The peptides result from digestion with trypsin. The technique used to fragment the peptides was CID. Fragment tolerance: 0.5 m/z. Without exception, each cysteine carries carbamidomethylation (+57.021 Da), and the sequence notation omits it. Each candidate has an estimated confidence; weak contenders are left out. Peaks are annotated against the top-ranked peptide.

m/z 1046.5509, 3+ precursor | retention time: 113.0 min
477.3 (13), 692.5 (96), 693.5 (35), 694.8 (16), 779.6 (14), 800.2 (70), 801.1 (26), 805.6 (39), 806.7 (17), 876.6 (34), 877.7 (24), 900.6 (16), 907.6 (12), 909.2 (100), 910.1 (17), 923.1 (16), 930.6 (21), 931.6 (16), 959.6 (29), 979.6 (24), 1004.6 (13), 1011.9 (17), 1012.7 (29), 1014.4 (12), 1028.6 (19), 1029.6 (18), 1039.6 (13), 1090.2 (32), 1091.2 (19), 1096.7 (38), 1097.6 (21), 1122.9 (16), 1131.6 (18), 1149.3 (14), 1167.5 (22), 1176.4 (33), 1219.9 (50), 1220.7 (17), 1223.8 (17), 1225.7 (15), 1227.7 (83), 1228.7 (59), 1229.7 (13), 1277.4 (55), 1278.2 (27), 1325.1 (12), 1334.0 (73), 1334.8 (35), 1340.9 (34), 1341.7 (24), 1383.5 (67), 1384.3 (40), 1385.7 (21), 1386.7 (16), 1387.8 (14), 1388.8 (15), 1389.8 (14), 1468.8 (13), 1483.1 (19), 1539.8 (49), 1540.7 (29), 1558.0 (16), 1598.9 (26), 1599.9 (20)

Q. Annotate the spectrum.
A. 692.5 y6, 805.6 y7, 876.6 y8, 1039.6 y9, 1096.7 y10, 1225.7 y11, 1388.8 y12, 1598.9 y14, 800.2 y14^2+, 1090.2 y20^2+, 1176.4 y22^2+, 1219.9 y23^2+, 1277.4 y24^2+, 1334.0 y25^2+, 1383.5 y26^2+, 1539.8 b16, 1131.6 b22^2+, 1223.8 b24^2+, 1340.9 b26^2+, 959.6 b10 or y17-H2O^2+, 693.5 y6 isotope, 806.7 y7 isotope, 877.7 y8 isotope, 1389.8 y12 isotope, 1540.7 b16 isotope, 1599.9 y14 isotope

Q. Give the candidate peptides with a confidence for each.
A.
* TTGIVLDSGDGVSHTVPIYEGYALPHAIVR: 0.99

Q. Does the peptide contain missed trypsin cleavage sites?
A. Count: 0.

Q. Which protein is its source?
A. Actin-2 (A0A8W8M4F9), residues 149 to 178.

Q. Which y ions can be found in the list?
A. y6, y7, y8, y9, y10, y11, y12, y14, y20, y22, y23, y24, y25 and y26.